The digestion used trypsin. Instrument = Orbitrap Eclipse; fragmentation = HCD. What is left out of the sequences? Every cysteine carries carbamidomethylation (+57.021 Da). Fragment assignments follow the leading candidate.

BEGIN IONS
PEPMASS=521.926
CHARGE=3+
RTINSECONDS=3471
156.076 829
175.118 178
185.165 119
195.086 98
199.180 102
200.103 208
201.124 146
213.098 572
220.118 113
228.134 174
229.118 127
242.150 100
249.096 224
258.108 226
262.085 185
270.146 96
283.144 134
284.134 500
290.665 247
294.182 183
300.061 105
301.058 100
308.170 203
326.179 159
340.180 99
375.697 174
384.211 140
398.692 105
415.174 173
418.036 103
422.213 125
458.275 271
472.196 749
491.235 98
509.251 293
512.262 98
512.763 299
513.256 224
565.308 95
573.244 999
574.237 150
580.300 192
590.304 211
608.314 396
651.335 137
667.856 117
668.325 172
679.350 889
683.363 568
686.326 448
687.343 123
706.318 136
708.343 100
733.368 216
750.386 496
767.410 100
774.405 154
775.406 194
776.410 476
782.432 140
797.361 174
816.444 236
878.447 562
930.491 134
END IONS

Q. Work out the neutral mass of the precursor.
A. Neutral mass = 3 × (m/z − 1.00728) = 1562.756 Da.

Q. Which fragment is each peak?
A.
156.08 y1
213.10 y2
284.13 y3
415.17 y4
472.20 y5
573.24 y6
686.33 y7
308.17 b3
422.21 b4
608.31 b6
679.35 b7
340.18 b7++
750.39 b8
375.70 b8++
878.45 b9
195.09 y2-H2O
797.36 y8-NH3
398.69 y8-H2O++
491.24 b5-H2O
590.30 b6-H2O
733.37 b8-NH3
200.10 internal AQ
242.15 internal QL

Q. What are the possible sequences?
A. AVHNSVAAQLTGMAGH, confident

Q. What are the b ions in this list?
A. b3, b4, b6, b7, b8 and b9.

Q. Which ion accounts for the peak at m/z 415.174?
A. That's y4 at m/z 415.174, in other words the last 4 residues (MAGH), charge 1+.

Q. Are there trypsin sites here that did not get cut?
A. None were missed.

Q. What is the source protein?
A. LOW QUALITY PROTEIN: zinc finger CCHC domain-containing protein 3 (LOC100765833, A0A9J7FK84), residues 467 to 482; the same sequence is also encoded elsewhere (other genes: 2).